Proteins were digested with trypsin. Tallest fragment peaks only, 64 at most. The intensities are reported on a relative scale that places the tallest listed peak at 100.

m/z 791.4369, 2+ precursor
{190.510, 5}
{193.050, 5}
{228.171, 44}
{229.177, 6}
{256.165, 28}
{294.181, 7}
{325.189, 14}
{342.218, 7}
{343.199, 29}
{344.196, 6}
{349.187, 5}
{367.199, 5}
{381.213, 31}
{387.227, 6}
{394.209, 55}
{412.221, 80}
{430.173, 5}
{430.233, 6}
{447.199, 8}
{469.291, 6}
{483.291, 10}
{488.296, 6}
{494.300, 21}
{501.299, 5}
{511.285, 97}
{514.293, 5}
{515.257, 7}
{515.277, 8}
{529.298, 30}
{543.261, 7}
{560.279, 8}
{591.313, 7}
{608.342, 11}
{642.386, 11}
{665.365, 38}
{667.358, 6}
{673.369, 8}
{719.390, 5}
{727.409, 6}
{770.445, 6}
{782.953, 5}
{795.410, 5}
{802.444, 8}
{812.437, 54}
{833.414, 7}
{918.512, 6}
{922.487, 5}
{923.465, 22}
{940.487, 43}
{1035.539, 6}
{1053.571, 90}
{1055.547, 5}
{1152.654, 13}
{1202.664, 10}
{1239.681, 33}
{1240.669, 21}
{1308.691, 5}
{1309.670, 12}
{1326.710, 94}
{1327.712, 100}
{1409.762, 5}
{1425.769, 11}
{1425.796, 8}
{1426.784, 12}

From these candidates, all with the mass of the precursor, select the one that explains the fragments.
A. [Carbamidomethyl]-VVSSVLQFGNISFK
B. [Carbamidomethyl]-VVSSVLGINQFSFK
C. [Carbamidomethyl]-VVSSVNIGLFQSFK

A

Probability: 0.85
Assigned peaks: {"y2": 294.18, "y3": 381.21, "y4": 494.30, "y5": 608.34, "y6": 665.37, "y7": 812.44, "y8": 940.49, "y9": 1053.57, "y10": 1152.65, "y11": 1239.68, "y12": 1326.71, "y13": 1425.77, "b2": 256.17, "b3": 343.20, "b4": 430.23, "b5": 529.30, "b6": 642.39, "b7": 770.45, "y5-NH3": 591.31, "y7-NH3": 795.41, "y8-H2O": 922.49, "y8-NH3": 923.47, "y12-H2O": 1308.69, "y12-NH3": 1309.67, "b3-H2O": 325.19, "b4-H2O": 412.22, "b5-H2O": 511.29, "a2": 228.17, "internal SSVL": 387.23, "internal QFGN": 447.20, "y12+i": 1327.71, "y13+i": 1426.78}